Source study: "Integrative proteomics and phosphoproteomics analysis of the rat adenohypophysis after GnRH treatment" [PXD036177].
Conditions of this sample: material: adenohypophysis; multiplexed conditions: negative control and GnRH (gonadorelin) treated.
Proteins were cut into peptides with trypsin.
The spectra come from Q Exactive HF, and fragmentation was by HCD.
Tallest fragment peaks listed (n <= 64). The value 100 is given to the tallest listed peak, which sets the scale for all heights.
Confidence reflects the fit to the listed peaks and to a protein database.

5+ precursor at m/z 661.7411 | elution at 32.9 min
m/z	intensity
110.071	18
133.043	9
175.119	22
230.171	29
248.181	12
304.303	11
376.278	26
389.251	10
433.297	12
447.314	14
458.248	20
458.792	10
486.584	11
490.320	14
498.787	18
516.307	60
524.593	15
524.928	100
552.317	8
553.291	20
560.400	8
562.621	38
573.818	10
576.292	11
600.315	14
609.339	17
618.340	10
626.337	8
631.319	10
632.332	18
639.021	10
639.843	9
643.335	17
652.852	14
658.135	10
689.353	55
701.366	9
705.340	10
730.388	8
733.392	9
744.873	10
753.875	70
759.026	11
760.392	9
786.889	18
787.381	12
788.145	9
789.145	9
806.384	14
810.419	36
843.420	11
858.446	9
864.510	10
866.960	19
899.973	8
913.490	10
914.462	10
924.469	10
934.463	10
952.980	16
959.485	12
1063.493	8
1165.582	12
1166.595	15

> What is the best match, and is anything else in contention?
[TMT6plex]-INK[TMT6plex]EC[Carbamidomethyl]C[Carbamidomethyl]HGDLLEC[Carbamidomethyl]ADDRAELAK[TMT6plex]
Estimated probability: 0.99

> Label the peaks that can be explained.
110.071 = imm. H, 133.043 = imm. C(cam), 230.171 = intact tag, 376.278 = y1, 447.314 = y2, 458.792 = y6^2, 486.584 = b8^3, 516.307 = y7^2, 524.928 = b9^3, 552.317 = b5^2, 560.400 = y3, 562.621 = b10^3, 573.818 = y8^2, 600.315 = b11^3, 609.339 = y9^2, 632.332 = b6^2, 643.335 = b12^3, 658.135 = prec-H2O^5, 689.353 = y10^2, 744.873 = y11-H2O^2, 753.875 = y11^2, 786.889 = b9^2, 810.419 = y12^2, 843.420 = b10^2, 858.446 = y13-NH3^2, 866.960 = y13^2, 899.973 = b11^2, 924.469 = y14^2, 952.980 = y15^2

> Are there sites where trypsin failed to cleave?
Number missed: 2, directly after K3 and R17.

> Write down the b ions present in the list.
b5, b6, b8, b9, b10, b11 and b12.

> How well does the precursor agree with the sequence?
Referenced to the computed m/z of 661.7396, the error is +2.2 ppm.

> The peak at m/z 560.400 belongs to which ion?
m/z 560.400: y3, the last 3 residues (LAK), charge 1+.